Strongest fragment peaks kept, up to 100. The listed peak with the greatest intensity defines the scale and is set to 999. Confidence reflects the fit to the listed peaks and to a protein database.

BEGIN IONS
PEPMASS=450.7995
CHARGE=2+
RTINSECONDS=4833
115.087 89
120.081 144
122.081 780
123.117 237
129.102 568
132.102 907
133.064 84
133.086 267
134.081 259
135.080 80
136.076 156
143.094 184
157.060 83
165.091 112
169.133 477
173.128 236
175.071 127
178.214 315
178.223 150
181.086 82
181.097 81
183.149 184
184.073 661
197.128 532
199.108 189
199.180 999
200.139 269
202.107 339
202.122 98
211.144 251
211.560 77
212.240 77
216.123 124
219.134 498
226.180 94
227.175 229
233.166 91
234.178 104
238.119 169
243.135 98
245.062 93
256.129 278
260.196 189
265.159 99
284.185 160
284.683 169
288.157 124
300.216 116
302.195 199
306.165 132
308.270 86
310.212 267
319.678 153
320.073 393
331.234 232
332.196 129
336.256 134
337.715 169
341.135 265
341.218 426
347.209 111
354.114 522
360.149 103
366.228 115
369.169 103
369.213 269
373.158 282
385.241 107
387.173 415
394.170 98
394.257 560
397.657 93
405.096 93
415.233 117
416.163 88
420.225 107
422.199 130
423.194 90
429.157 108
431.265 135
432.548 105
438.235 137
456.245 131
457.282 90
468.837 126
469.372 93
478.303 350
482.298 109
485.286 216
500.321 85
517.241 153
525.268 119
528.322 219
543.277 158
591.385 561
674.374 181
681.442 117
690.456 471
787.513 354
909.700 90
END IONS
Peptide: LPVIFAKI 0.99
Modifications: none
Formula: C46H77N9O9
Theoretical neutral mass: 899.5844 Da
Precursor mass error: +0.0 ppm
Share of listed intensity explained: 24%
Observed mass: 899.584 Da
Fragment assignments: 132.102: y1+, 260.196: y2+, 331.234: y3+, 478.303: y4+, 591.385: y5+, 690.456: y6+, 787.513: y7+, 394.257: y7++, 211.144: b2+, 310.212: b3+, 183.149: a2+, 332.196: int(IFA), 347.209: int(FAK), 431.265: int(VIFA), 457.282: int(PVIF), 528.322: int(PVIFA), 120.081: F immonium

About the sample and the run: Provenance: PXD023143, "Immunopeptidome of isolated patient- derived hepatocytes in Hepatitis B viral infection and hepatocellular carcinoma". This one is from Homo sapiens. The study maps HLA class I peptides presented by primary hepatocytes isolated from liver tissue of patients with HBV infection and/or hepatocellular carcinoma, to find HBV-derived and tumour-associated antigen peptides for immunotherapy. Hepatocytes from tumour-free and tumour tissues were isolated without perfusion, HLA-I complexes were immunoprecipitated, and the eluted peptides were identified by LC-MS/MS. The sample: extract: HLA-I bound peptides (immunoprecipitation). No enzymatic digestion preceded the measurement of these peptides. Instrument = Orbitrap Fusion Lumos; fragmentation = HCD.